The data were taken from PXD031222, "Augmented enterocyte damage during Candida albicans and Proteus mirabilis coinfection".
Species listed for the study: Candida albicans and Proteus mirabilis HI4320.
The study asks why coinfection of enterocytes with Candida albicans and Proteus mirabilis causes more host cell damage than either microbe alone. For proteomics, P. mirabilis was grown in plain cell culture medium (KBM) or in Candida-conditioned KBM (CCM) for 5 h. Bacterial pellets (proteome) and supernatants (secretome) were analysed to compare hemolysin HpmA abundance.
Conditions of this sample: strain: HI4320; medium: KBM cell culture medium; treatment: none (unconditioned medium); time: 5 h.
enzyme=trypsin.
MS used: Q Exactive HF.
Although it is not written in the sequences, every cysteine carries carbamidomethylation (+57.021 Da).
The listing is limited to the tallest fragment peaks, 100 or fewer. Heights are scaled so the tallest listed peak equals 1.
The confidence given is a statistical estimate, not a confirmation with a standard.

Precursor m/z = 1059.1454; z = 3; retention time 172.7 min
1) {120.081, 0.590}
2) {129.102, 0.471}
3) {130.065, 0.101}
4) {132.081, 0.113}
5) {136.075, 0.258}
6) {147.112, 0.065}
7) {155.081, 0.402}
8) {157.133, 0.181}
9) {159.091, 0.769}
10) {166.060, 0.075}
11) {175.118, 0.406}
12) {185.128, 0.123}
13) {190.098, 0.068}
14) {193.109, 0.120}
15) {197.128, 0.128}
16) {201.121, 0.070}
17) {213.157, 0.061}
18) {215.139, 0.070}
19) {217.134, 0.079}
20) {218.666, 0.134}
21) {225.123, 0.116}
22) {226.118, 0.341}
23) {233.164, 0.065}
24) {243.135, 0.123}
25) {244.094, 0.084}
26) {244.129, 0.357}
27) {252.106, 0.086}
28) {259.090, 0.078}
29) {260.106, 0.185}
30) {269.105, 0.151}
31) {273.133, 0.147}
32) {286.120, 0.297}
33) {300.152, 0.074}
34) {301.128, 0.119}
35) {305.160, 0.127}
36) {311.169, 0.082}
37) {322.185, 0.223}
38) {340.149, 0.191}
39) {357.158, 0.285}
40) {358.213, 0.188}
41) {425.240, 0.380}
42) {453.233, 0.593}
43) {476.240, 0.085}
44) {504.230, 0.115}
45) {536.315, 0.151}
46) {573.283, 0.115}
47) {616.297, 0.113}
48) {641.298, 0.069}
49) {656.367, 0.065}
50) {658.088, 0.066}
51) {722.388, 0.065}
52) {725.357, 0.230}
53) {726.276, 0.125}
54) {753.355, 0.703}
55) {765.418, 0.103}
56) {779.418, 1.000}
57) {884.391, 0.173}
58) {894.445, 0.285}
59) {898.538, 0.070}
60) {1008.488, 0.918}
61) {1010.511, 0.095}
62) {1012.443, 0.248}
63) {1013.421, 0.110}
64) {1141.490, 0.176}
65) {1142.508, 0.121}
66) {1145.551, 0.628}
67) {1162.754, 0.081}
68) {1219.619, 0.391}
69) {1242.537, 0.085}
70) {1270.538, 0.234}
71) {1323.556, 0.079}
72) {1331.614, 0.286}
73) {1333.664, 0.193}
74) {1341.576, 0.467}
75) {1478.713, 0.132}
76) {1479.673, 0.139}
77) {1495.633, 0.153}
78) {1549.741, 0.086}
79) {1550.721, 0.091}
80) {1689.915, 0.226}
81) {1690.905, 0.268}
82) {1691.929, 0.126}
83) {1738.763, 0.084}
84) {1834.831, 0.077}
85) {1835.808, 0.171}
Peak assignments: 120.081 (imm. F); 136.075 (imm. Y); 155.081 (int PG); 159.091 (imm. W); 175.118 (y1); 197.128 (a2); 215.139 (int TI); 225.123 (b2); 226.118 (int APG); 259.090 (int EE); 260.106 (int MQ); 269.105 (int HM); 273.133 (int YH-28); 286.120 (int PGM); 301.128 (int YH); 305.160 (y2-17); 322.185 (y2); 340.149 (b3); 357.158 (int APGM); 425.240 (a4); 453.233 (b4); 536.315 (y4); 573.283 (y9(2+)); 616.297 (b5); 722.388 (y5); 725.357 (a6); 753.355 (b6); 779.418 (y6); 884.391 (b7); 894.445 (y7); 1008.488 (y8); 1012.443 (b8); 1141.490 (b9); 1145.551 (y9); 1242.537 (a10); 1270.538 (b10); 1323.556 (b11-18); 1331.614 (y10); 1341.576 (b11); 1478.713 (y11); 1495.633 (b13); 1549.741 (y12); 1834.831 (y15)
Best candidate: [-17.0265]-QLDLYHMQEEAPGMAFWHNDGWTIFR
Confidence: 0.99
Molecular formula: C146H199N37O40S2; Precursor error: +0.9 ppm; Intensity explained: 69%; Backbone bonds with an ion: 22 of 25; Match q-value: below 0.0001; Protein: Threonine--tRNA ligase (thrS, B4ETK6); Observed mass: 3174.414 Da; Stretches of unproven order: Q1-L2, P12-G13, T23-I24